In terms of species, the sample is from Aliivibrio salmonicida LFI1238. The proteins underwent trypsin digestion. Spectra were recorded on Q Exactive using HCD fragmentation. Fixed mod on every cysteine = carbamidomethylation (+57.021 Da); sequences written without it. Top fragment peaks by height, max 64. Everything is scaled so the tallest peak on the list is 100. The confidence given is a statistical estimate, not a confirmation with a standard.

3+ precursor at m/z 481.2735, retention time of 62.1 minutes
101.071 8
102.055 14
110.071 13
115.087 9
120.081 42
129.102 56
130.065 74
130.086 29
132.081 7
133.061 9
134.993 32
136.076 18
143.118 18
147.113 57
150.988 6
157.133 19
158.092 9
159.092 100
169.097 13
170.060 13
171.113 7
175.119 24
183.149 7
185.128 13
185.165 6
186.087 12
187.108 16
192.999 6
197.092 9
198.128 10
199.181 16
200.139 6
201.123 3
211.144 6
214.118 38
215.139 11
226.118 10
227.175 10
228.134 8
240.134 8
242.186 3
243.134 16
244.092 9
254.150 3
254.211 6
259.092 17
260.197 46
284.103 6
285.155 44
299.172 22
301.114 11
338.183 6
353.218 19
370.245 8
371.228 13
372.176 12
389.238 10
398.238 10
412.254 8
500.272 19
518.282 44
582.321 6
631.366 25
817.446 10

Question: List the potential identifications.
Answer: VNALLNWLEELK
Confidence: 0.99

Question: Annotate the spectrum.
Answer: [(159.092, "immonium W"), (147.113, "y1"), (129.102, "y1-H2O"), (260.197, "y2"), (285.155, "b3"), (518.282, "y4"), (214.118, "b2"), (130.086, "y1-NH3"), (631.366, "y5"), (299.172, "int NAL"), (500.272, "y4-H2O"), (102.055, "immonium E"), (371.228, "y3-H2O"), (372.176, "int LEE"), (398.238, "b4"), (817.446, "y6"), (389.238, "y3"), (197.092, "b2-NH3"), (370.245, "a4"), (412.254, "int NALL"), (242.186, "y2-H2O")]

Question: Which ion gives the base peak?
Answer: Ion immonium W is the peak at m/z 159.092: the immonium ion of tryptophan.